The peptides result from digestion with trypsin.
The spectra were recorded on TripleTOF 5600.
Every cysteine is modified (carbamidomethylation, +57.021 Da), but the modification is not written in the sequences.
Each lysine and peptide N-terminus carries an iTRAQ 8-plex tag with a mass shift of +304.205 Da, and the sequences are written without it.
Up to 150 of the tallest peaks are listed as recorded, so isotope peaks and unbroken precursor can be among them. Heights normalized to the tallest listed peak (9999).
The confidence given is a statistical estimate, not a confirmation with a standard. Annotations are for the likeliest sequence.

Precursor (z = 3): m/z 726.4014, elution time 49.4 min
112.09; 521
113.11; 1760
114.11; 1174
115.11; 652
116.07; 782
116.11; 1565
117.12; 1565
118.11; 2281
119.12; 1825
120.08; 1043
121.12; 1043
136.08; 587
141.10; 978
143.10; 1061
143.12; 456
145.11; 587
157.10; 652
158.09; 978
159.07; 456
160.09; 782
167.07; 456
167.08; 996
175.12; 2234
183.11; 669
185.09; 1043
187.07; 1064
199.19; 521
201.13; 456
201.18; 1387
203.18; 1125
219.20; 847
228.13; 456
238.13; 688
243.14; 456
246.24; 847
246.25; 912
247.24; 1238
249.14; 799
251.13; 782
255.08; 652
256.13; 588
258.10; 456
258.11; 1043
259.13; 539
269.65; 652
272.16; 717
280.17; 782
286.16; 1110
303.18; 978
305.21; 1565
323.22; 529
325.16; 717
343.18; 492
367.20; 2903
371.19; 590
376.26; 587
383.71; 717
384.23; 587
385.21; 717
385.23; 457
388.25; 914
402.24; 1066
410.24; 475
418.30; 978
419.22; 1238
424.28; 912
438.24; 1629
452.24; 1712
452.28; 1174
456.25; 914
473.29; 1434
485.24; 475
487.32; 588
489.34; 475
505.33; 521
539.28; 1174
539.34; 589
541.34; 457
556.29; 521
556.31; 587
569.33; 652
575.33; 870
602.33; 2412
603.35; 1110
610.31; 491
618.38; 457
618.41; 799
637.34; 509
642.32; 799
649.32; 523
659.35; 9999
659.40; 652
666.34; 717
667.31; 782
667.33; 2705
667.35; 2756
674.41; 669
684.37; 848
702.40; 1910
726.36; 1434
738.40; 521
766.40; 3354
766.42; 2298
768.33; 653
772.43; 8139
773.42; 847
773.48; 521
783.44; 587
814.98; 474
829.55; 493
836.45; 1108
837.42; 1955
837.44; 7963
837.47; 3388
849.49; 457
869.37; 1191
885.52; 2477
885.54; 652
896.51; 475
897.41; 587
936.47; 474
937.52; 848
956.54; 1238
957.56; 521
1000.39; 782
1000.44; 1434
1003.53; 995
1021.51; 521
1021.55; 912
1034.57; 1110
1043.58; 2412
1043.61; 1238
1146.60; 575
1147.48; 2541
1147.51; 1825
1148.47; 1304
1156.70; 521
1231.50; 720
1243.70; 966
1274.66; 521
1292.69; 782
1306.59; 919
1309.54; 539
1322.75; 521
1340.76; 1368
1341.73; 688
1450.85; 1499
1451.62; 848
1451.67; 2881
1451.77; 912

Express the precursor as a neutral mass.
2176.182 Da; that is (m/z − 1.00728) times 3.

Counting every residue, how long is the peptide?
Residues: 19.

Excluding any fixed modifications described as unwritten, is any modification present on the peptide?
Yes. Mods: oxidation on M1.

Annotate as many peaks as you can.
659.35 y7 | 772.43 y8 | 837.44 b5 | 766.40 b4 | 667.35 b3 | 885.52 y9 | 602.33 y6 | 1043.58 y11 | 118.11 reporter ion | 175.12 y1 | 119.12 reporter ion | 113.11 reporter ion | 452.24 b1 | 116.11 reporter ion | 117.12 reporter ion | 305.21 whole tag | 473.29 y5 | 1340.76 y14 | 956.54 y10 | 114.11 reporter ion | 539.28 b2 | 121.12 reporter ion | 1003.53 b7-H2O | 158.09 y1-NH3 | 303.18 y3 | 1243.70 y13 | 456.25 y5-NH3 | 1021.55 b7 | 642.32 y7-NH3 | 1292.69 b10 | 272.16 int. LSA | 385.21 int. PSLS | 115.11 reporter ion | 569.33 int. PSLSAL | 371.19 int. IGEA | 256.13 int. APS | 649.32 b3-H2O | 1274.66 b10-H2O | 1322.75 y14-H2O | 385.23 y4-NH3 | 228.13 int. AVG

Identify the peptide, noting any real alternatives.
M[+15.9949]SQVAPSLSALIGEAVGAR - 0.99

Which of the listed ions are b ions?
b1, b2, b3, b4, b5, b7 and b10.